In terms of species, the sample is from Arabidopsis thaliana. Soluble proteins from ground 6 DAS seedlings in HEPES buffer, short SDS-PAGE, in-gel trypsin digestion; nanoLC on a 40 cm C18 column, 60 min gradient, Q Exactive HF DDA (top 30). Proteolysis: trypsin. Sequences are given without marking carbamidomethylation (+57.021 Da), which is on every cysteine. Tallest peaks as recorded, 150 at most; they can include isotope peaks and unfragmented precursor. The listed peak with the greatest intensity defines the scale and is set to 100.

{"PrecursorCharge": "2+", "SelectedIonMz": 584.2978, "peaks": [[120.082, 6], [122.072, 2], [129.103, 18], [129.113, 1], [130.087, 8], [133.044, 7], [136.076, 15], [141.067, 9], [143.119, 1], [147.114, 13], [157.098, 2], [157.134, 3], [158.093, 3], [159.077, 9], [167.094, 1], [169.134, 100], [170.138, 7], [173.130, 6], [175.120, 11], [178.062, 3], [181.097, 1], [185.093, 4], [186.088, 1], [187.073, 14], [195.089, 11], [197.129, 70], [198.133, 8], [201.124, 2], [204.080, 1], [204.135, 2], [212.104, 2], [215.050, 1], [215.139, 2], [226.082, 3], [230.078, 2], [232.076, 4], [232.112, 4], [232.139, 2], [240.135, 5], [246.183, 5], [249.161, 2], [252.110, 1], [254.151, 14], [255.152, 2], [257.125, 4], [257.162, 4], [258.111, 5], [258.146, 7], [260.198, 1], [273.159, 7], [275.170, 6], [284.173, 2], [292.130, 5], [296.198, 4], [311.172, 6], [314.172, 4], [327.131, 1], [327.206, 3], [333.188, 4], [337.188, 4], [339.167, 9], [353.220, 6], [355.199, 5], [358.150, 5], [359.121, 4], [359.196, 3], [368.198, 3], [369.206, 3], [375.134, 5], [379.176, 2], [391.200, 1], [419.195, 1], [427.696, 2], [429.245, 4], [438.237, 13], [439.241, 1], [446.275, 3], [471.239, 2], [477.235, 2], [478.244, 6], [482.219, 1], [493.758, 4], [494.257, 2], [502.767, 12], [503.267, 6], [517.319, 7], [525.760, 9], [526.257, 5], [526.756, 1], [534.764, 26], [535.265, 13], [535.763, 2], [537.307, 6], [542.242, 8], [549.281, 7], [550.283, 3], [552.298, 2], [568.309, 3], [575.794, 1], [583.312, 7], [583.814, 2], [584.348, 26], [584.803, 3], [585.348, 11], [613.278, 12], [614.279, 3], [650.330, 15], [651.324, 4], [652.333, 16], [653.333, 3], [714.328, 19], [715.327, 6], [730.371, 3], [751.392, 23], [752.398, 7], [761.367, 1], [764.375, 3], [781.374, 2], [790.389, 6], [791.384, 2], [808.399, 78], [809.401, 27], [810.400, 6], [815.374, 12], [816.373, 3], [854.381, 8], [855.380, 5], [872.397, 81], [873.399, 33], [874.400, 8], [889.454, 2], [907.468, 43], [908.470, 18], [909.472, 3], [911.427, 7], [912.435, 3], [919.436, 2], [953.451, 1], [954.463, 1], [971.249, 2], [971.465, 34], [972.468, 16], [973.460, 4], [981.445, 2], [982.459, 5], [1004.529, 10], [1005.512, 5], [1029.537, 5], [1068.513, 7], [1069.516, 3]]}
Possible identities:
- VPVGTTAYM(ox)GR, probability 99%
Chemical formula: C50H82N14O16S
Precursor mass error: +4.8 ppm
Share of listed intensity explained: 68%
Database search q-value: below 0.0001
Observed mass: 1166.581 Da
Order not shown by the fragments: none
Fragment annotation: 129.103 -> int VG-CO, 129.113 -> imm(R), 136.076 -> imm(Y), 141.067 -> int GT-H2O, 157.098 -> int VG, 158.093 -> y1-NH3, 159.077 -> int GT, 169.134 -> a2, 170.138 -> a2 iso1, 175.120 -> y1, 197.129 -> b2, 198.133 -> b2 iso1, 232.139 -> y2, 240.135 -> int VGT-H2O, 254.151 -> int PVG, 255.152 -> int PVG iso1, 258.146 -> int VGT, 296.198 -> b3, 353.220 -> b4, 355.199 -> int PVGT, 359.196 -> int VGTT, 379.176 -> y3, 427.696 -> y8-H2O^2, 477.235 -> y9-H2O^2, 478.244 -> y4-CH4SO, 502.767 -> y10-CH4SO^2, 503.267 -> y10-CH4SO^2 iso1, 525.760 -> y10-H2O^2, 526.257 -> y10-H2O^2 iso1, 526.756 -> y10-H2O^2 iso2, 534.764 -> y10^2, 535.265 -> y10^2 iso1, 535.763 -> y10^2 iso2, 537.307 -> b6-H2O, 542.242 -> y4, 549.281 -> y5-CH4SO, 550.283 -> y5-CH4SO iso1, 552.298 -> prec-CH4SO^2, 613.278 -> y5, 614.279 -> y5 iso1, 650.330 -> y6-CH4SO, 714.328 -> y6, 715.327 -> y6 iso1, 808.399 -> y8-CH4SO, 809.401 -> y8-CH4SO iso1, 810.400 -> y8-CH4SO iso2, 815.374 -> y7, 816.373 -> y7 iso1, 854.381 -> y8-H2O, 855.380 -> y8-H2O iso1, 872.397 -> y8, 873.399 -> y8 iso1, 874.400 -> y8 iso2, 907.468 -> y9-CH4SO, 908.470 -> y9-CH4SO iso1, 909.472 -> y9-CH4SO iso2, 953.451 -> y9-H2O, 971.465 -> y9, 972.468 -> y9 iso1, 1068.513 -> y10, 1069.516 -> y10 iso1